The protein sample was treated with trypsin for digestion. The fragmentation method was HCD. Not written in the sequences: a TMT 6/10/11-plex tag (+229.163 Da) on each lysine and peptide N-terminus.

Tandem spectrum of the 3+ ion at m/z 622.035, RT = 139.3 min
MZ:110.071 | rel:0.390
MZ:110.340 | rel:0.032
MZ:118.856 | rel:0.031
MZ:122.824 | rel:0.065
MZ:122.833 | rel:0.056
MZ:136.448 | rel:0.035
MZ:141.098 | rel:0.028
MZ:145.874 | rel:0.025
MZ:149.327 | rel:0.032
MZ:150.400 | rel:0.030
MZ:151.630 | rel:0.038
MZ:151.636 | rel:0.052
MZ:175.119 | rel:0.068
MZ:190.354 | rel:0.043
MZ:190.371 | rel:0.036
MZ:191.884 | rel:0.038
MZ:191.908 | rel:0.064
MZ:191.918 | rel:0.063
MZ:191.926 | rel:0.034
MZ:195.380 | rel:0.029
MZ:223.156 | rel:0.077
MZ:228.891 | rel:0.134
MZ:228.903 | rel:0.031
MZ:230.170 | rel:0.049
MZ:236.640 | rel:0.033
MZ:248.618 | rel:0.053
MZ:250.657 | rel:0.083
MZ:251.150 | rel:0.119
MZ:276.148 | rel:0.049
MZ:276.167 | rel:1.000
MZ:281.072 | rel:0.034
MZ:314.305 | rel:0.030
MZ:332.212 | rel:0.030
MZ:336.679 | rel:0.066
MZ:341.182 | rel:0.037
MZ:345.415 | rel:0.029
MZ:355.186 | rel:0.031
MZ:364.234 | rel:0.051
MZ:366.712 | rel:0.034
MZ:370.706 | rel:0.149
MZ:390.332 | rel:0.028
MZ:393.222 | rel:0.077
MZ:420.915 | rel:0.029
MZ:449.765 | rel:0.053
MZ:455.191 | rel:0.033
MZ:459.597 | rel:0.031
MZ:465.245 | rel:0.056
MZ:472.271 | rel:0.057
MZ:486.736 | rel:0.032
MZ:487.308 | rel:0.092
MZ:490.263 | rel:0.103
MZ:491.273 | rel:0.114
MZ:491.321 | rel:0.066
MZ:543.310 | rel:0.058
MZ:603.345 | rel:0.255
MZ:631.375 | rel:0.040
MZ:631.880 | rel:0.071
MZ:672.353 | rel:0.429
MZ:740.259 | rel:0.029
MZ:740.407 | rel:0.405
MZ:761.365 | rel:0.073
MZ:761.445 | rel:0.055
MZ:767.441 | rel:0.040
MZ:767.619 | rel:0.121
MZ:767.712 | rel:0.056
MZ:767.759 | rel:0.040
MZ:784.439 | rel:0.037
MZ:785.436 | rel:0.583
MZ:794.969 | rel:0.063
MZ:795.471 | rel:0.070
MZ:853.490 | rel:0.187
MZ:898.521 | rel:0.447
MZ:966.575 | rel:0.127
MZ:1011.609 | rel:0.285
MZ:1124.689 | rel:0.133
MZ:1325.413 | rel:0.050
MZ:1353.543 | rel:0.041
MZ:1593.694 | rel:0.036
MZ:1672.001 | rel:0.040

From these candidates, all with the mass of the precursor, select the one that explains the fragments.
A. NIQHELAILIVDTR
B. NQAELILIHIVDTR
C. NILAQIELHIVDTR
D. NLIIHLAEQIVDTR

Result: B, NQAELILIHIVDTR.

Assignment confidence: confident
Peak assignments: 175.119 (y1), 276.167 (y2), 490.263 (y4), 603.345 (y5), 740.407 (y6), 370.706 (y6^2+), 853.490 (y7), 966.575 (y8), 472.271 (b2), 543.310 (b3), 672.353 (b4), 785.436 (b5), 898.521 (b6), 1011.609 (b7), 1124.689 (b8), 631.375 (b9^2+), 794.969 (b12^2+), 223.156 (internal-IH-CO), 251.150 (internal-IH), 364.234 (internal-LIH), 465.245 (internal-HIVD), 110.071 (immonium H), 230.170 (tag ion), 795.471 (b12^2+ M+1)